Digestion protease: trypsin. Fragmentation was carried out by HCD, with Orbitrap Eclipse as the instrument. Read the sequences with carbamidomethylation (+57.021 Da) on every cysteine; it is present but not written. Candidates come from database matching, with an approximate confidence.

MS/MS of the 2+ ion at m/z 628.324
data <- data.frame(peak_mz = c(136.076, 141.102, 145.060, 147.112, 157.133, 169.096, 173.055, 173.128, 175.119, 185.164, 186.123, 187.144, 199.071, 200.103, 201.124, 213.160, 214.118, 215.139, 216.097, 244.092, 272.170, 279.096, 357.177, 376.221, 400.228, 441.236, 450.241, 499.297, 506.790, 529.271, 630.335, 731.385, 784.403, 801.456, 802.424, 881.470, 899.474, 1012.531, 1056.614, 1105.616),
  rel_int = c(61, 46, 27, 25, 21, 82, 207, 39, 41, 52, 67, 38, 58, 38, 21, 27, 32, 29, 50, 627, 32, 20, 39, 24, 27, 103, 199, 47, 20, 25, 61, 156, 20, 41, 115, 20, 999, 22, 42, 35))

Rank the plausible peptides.
DGALPATMVQPR [near certain, 99%]

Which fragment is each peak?
PA-CO internal = 141.102 | a2 = 145.060 | PA internal = 169.096 | b2 = 173.055 | y1 = 175.119 | a3 = 216.097 | b3 = 244.092 | y2 = 272.170 | b4 = 357.177 | y3 = 400.228 | y8-H2O^2 = 441.236 | y8^2 = 450.241 | y4 = 499.297 | y5 = 630.335 | y6 = 731.385 | y7 = 802.424 | y8-H2O = 881.470 | y8 = 899.474

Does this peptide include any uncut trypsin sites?
No missed cleavages.

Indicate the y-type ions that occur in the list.
y1, y2, y3, y4, y5, y6, y7 and y8.

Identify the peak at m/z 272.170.
The ion y2 accounts for m/z 272.170: the last 2 residues (PR), charge 1+.